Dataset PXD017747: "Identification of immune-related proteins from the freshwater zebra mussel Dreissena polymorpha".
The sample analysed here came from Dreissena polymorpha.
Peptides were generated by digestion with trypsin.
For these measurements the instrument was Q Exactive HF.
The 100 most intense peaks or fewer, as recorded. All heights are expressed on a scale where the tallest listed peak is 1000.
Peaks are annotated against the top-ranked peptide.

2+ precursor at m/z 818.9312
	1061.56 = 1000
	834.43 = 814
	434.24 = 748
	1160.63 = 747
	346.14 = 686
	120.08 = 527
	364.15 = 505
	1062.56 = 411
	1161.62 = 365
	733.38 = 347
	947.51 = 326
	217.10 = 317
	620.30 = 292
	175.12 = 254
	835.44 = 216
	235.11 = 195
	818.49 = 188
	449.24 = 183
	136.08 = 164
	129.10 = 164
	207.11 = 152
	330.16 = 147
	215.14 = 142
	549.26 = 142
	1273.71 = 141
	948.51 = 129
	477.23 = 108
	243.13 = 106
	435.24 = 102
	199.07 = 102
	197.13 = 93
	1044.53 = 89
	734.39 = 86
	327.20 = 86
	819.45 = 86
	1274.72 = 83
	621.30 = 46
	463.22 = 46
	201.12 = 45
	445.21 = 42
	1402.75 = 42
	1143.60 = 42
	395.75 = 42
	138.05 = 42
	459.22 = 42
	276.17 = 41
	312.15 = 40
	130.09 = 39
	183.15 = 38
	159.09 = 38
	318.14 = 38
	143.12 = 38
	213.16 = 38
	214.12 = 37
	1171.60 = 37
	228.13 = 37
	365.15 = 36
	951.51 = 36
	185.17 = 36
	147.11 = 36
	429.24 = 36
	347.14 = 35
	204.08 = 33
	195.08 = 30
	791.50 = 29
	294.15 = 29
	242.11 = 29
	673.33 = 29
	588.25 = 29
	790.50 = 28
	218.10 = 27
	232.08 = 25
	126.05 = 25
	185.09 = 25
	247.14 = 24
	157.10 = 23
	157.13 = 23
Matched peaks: y1 +R at 175.12 | y2 +T at 276.17 | y4 +GT at 434.24 | y5 +D at 549.26 | y6 +A at 620.30 | y7 +L at 733.38 | y8 +T at 834.43 | y9 +L at 947.51 | y10 +N at 1061.56 | y11 +V at 1160.63 | y12 +I at 1273.71 | y13 +E at 1402.75 | b2 +FS at 235.11 | b3 +E at 364.15 | b4 +I at 477.23 | y10-17 at 1044.53 | y11-17 at 1143.60 | b2-18 at 217.10 | b3-18 at 346.14 | b4-18 at 459.22 | b6-17 at 673.33 | a2 at 207.11 | a4 at 449.24 | int. IV-28 at 185.17 | int. LT-18 at 197.13 | int. IV at 213.16 | int. VN at 214.12 | int. LT at 215.14 | int. NL at 228.13 | int. EI at 243.13 | int. SEI-18 at 312.15 | int. IVN at 327.20 | int. SEI at 330.16 | int. SEIV at 429.24 | imm. F at 120.08 | b2-18 iso1 at 218.10 | b3-18 iso1 at 347.14 | b3 iso1 at 365.15 | y4 iso1 at 435.24 | y6 iso1 at 621.30 | y7 iso1 at 734.39 | y8 iso1 at 835.44 | y9 iso1 at 948.51 | y10 iso1 at 1062.56 | y11 iso1 at 1161.62 | y12 iso1 at 1274.72
Suggested sequence: FSEIVNLTLADGTTR
Confidence in the match: almost certain, 99%
Modified residues: none | Molecular formula: C71H117N19O25 | Theoretical neutral mass: 1635.8468 Da | Share of listed intensity explained: 87% | Cleavages seen: 12 of 14 | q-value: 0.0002 | Taxon: Dreissena polymorpha | Order taken from the database: F1-S2, G12-T13